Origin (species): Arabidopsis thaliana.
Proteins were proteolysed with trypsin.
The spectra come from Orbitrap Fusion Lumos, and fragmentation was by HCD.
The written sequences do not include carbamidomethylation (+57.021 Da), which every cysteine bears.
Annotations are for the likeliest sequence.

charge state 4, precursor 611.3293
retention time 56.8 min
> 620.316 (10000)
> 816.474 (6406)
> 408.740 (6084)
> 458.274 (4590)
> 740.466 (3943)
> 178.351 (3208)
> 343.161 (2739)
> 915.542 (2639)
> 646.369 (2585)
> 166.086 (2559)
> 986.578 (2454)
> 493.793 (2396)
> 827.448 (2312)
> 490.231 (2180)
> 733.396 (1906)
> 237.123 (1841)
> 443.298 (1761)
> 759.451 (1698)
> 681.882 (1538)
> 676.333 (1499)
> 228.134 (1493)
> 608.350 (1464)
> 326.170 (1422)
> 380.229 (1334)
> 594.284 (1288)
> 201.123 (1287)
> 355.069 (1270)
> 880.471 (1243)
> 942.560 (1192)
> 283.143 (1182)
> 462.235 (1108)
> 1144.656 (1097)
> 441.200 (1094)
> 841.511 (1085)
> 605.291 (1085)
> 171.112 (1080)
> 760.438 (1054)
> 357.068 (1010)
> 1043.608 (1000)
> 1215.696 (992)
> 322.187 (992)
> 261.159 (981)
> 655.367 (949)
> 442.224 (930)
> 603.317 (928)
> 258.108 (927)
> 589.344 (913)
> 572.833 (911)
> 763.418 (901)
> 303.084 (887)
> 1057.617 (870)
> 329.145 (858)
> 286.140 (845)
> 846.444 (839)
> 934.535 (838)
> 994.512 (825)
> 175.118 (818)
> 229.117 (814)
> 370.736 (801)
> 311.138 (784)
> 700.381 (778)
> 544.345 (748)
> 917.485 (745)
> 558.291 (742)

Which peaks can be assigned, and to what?
740.466 [y7] | 827.448 [y16 2+] | 443.298 [y4] | 681.882 [y13 2+] | 676.333 [b7] | 608.350 [y12 2+] | 942.560 [y9] | 1144.656 [y11] | 841.511 [y8] | 605.291 [b6] | 1043.608 [y10] | 1215.696 [y12] | 442.224 [b5] | 258.108 [b3] | 572.833 [y11 2+] | 763.418 [y14 2+] | 329.145 [b4] | 846.444 [b9] | 370.736 [y7 2+] | 311.138 [b4-H2O] | 544.345 [y5]

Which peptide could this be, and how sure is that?
AGEALYALGAYFATTTTPVTPAKK
Chance of being right: 0.99
Not ruled out: nothing close

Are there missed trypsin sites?
missed=1; after K23.

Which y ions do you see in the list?
y4, y5, y7, y8, y9, y10, y11, y12, y13, y14 and y16.

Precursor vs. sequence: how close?
Referenced to the computed m/z of 611.3283, the error is +1.6 ppm.